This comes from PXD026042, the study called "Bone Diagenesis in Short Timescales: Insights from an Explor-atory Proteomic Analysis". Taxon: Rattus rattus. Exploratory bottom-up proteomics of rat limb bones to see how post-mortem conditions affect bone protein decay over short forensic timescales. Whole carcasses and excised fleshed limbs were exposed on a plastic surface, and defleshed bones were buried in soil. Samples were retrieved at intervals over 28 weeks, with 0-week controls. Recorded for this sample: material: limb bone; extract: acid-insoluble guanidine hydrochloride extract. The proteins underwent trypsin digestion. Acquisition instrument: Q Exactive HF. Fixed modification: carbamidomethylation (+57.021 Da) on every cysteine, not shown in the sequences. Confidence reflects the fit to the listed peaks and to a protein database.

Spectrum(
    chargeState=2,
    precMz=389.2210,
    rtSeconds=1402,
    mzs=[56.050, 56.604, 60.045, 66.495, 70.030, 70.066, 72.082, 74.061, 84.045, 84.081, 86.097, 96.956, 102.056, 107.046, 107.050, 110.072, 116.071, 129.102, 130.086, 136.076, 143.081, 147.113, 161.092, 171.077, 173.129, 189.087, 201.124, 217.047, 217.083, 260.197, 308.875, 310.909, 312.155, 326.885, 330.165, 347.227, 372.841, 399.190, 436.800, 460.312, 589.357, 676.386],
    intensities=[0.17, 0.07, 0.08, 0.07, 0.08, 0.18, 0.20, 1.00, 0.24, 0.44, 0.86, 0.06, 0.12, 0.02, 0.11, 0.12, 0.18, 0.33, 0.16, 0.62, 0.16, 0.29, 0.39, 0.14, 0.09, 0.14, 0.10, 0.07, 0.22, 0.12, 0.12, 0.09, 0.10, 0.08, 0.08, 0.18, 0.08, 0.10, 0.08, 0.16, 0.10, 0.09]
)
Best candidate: TSELSIK (high, 99%)
PTMs: none; Elemental formula: C33H60N8O13; Calculated monoisotopic mass: 776.4280 Da; Matched intensity: 67%; Cleavages seen: 6 of 6; Order not fixed by the main ion series: none
What each peak is:
147.113  y1
260.197  y2
347.227  y3
460.312  y4
589.357  y5
676.386  y6
189.087  b2
129.102  y1-H2O
130.086  y1-NH3
171.077  b2-H2O
74.061  a1
161.092  a2
173.129  LS-CO internal
201.124  LS internal
217.083  SE internal
312.155  SEL-H2O internal
330.165  SEL internal
60.045  imm S
84.045  imm E-H2O
84.081  imm K-NH3
86.097  imm L/I
102.056  imm E